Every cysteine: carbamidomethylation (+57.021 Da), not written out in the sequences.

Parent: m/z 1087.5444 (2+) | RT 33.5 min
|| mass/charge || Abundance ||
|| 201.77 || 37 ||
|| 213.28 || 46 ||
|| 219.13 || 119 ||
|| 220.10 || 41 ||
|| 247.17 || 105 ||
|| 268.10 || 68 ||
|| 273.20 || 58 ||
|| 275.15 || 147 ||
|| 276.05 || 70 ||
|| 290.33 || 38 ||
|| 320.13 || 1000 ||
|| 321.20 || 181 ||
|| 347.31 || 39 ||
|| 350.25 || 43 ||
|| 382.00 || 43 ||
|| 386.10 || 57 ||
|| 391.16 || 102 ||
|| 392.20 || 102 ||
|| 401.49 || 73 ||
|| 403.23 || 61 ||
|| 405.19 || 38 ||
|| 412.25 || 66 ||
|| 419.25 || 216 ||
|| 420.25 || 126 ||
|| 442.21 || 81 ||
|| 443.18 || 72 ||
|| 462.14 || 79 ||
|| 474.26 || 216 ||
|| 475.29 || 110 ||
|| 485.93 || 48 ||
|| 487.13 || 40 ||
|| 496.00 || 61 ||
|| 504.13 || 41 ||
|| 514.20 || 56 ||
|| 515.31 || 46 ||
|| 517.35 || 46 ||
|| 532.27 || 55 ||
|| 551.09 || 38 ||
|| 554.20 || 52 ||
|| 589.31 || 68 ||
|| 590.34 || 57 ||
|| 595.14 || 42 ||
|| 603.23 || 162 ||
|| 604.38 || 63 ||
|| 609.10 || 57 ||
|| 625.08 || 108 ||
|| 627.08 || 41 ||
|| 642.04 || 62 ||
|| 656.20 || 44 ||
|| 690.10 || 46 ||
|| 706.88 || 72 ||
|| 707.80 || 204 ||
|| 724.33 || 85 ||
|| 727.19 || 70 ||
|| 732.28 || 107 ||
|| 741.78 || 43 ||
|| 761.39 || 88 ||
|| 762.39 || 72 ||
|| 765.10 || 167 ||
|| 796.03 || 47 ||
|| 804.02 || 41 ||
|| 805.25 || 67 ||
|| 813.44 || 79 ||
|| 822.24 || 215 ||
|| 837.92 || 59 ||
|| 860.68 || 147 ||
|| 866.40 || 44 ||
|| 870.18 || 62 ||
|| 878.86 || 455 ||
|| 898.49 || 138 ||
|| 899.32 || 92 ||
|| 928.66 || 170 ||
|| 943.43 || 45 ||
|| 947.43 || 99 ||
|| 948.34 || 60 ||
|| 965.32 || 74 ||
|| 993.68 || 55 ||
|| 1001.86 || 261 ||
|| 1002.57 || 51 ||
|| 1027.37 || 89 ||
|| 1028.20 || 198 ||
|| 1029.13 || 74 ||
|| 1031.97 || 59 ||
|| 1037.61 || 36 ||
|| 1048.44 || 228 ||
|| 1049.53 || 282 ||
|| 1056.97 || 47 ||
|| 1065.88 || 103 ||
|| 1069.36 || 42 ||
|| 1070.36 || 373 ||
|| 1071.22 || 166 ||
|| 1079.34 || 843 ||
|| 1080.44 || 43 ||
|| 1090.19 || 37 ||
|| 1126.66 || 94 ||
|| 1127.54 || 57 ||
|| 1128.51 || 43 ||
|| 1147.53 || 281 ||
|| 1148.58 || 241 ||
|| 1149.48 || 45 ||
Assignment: TAFVLNDHEVTSKEEALDR - 99%
Mods: none
Molecular formula: C93H148N26O34
Precursor mass error: +4.2 ppm
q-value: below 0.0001
Precursor neutral mass: 2173.074 Da
Stretches of unproven order: T1-F3, S12-K13, L17-R19
Identified fragments:
b3	320.13
prec-NH3++	1079.34
y15++	878.86
y10	1147.53
y10 iso1	1148.58
y9	1048.44
b4	419.25
y4	474.26
y13++	765.10
y5	603.23
b8	898.49
y6	732.28
a4	391.16
y8	947.43
b10	1126.66
b8 iso1	899.32
b9	1027.37
b7	761.39
y5 iso1	604.38
y3	403.23
y8 iso1	948.34
y2-NH3	273.20
b10 iso1	1127.54
b5	532.27

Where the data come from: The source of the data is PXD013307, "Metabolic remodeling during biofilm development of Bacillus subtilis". Sample origin: Bacillus subtilis subsp. subtilis NCIB 3610 = ATCC 6051 = DSM 10. The sample: strain: NCIB 3610; material: pellicle biofilm cells; time: 28 h. Proteins were cut into peptides with trypsin. Fragmentation used: HCD. Fragment tolerance: 0.5 m/z.